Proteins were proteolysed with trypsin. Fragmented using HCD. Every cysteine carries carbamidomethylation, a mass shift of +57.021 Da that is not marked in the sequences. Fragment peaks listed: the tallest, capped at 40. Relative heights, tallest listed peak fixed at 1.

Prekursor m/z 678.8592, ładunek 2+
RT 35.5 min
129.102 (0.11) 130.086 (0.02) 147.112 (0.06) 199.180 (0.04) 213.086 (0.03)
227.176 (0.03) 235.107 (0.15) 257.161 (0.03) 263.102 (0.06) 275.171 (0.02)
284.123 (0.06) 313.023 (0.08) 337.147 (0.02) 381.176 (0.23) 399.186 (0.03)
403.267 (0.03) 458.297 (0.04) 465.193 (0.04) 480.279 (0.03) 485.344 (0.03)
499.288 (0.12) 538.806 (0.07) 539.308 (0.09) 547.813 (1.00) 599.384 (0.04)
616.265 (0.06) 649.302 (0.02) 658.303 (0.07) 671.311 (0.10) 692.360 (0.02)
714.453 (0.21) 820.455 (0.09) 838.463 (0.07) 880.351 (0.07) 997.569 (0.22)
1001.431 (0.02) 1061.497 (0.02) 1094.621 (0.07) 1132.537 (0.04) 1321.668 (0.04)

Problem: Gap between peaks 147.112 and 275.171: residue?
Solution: A residue mass of 128.059, that of glutamine (Q), matches the observed gap of 128.059.

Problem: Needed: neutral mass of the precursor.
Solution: 1355.704 Da, from (m/z − 1.00728) × 2.

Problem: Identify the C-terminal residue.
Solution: That is lysine (K).

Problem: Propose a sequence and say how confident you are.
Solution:
1) DFPPADPTIKQK | 0.99

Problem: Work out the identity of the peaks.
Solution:
- y1-H2O, 129.102
- y1-NH3, 130.086
- y1, 147.112
- internal DP, 213.086
- a2, 235.107
- y2-H2O, 257.161
- b2, 263.102
- y2, 275.171
- internal PAD, 284.123
- internal PPAD, 381.176
- y3, 403.267
- y9²⁺, 499.288
- y10-H2O²⁺, 538.806
- y10-NH3²⁺, 539.308
- y10²⁺, 547.813
- y5-H2O, 599.384
- y6, 714.453
- y9, 997.569
- y10, 1094.621

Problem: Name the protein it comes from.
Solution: Glutathione S-transferase theta-1 (GSTT1, P30711), residues 219 to 230.

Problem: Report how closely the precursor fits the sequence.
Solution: Error -3.4 ppm vs. calculated m/z 678.8615.

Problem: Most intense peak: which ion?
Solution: That peak, m/z 547.813, is y10²⁺: the last 10 residues (PPADPTIKQK), charge 2+.